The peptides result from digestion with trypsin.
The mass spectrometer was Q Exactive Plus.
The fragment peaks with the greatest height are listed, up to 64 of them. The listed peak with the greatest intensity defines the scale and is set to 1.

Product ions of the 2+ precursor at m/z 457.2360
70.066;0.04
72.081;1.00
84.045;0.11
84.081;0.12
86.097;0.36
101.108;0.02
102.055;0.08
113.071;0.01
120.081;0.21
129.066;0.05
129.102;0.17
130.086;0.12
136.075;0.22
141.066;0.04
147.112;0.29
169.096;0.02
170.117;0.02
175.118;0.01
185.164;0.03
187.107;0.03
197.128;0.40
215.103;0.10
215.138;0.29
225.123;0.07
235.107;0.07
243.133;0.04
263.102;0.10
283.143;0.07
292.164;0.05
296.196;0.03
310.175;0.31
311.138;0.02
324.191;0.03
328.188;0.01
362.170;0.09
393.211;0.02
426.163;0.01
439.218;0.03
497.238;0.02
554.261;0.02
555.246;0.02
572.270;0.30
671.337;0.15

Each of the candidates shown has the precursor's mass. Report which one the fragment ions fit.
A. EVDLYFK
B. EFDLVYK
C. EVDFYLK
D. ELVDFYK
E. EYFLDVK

Answer D: ELVDFYK. Ion types: b and y; matched: 1 for A, 2 for B, 1 for C, 5 for D and 1 for E.

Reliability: 95%
Assignments: imm V at 72.081 | imm E-H2O at 84.045 | imm K-NH3 at 84.081 | imm L/I at 86.097 | imm K at 101.108 | a1 at 102.055 | imm F at 120.081 | y1-H2O at 129.102 | y1-NH3 at 130.086 | imm Y at 136.075 | y1 at 147.112 | int(VD-CO) at 187.107 | int(VD) at 215.103 | a2 at 215.138 | b2-H2O at 225.123 | int(DF-CO) at 235.107 | b2 at 243.133 | int(DF) at 263.102 | int(FY-CO) at 283.143 | y2-H2O at 292.164 | y2 at 310.175 | int(FY) at 311.138 | b3-H2O at 324.191 | int(LVD) at 328.188 | int(VDF) at 362.170 | int(DFY) at 426.163 | b4-H2O at 439.218 | y4-H2O at 554.261 | y4-NH3 at 555.246 | y4 at 572.270 | y5 at 671.337